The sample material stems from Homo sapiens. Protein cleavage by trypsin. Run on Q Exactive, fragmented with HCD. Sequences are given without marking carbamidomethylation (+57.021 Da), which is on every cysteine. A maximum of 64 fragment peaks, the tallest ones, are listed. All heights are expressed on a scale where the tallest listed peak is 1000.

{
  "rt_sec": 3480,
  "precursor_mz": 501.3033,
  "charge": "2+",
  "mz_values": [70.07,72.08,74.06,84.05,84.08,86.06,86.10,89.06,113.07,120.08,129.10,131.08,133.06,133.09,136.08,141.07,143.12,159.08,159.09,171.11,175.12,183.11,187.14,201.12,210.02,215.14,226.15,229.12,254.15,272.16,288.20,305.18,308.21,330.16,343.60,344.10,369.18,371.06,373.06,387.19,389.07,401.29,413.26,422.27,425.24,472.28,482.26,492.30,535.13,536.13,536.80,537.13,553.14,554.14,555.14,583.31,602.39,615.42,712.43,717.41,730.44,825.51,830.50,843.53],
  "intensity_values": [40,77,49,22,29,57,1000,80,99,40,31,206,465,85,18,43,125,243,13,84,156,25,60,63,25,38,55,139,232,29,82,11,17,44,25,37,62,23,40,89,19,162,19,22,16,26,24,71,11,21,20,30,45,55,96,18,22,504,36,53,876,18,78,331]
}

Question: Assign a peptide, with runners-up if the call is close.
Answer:
1) GTLDLTLIR | 0.99

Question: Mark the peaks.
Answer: T immonium = 74.06; L/I immonium = 86.10; a2 = 131.08; b2-H2O = 141.07; b2 = 159.08; y1 = 175.12; int TL-CO = 187.14; int LD-CO = 201.12; int TL = 215.14; int LD = 229.12; b3-H2O = 254.15; b3 = 272.16; y2 = 288.20; y5^2+ = 308.21; int TLD = 330.16; b4-H2O = 369.18; b4 = 387.19; y3 = 401.29; y7-H2O^2+ = 413.26; y7^2+ = 422.27; b5-H2O = 482.26; precursor-H2O^2+ = 492.30; b6-H2O = 583.31; y5 = 615.42; y6-H2O = 712.43; y6 = 730.44; y7-H2O = 825.51; y7 = 843.53

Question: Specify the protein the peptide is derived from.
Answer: Transcription intermediary factor 1-beta (TRIM28, Q13263), residues 736 to 744.

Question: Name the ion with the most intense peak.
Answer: The signal at m/z 86.10 is annotated L/I immonium: the immonium ion of leucine or isoleucine.